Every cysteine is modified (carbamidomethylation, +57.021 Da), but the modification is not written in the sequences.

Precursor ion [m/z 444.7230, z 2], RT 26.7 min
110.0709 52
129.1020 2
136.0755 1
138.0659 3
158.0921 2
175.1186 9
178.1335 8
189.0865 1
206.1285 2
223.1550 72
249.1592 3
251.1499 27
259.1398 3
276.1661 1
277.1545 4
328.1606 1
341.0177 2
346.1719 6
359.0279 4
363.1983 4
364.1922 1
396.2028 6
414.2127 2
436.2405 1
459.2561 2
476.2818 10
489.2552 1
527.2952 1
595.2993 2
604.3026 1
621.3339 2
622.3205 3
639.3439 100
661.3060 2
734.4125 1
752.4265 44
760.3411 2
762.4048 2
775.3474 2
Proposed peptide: KGFMYSR
Confidence in the match: fairly high, 90%
Mods: none | Molecular formula: C40H61N11O10S | Monoisotopic mass: 887.4324 Da | Precursor error: -1.0 ppm | Explained intensity: 4% | Bond coverage: 2 of 6 | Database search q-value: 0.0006 | Protein match: Zinc transporter ZIP6 (SLC39A6, Q13433) | Position in protein: 249-255 | Order taken from the database: G2-S6
Marked peaks: 175.1186: y1, 158.0921: y1-NH3, 760.3411: y6, 136.0755: imm. Y
Looks chimeric with: HIYLSTR, 2+, precursor 445.25. Ions: 251.1499: b2, 276.1661: y2, 363.1983: y3, 414.2127: b3, 476.2818: y4, 527.2952: b4, 639.3439: y5, 752.4265: y6

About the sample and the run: The sample analysed here came from Homo sapiens. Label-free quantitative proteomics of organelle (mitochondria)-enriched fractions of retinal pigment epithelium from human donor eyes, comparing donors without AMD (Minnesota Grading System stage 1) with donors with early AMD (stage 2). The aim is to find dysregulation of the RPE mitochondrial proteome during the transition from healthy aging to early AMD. The sample: material: retinal pigment epithelium, organelle-enriched fraction; clinical group: early AMD (Minnesota Grading System stage 2). Proteolysis: trypsin. The spectra were recorded on Orbitrap Fusion Lumos.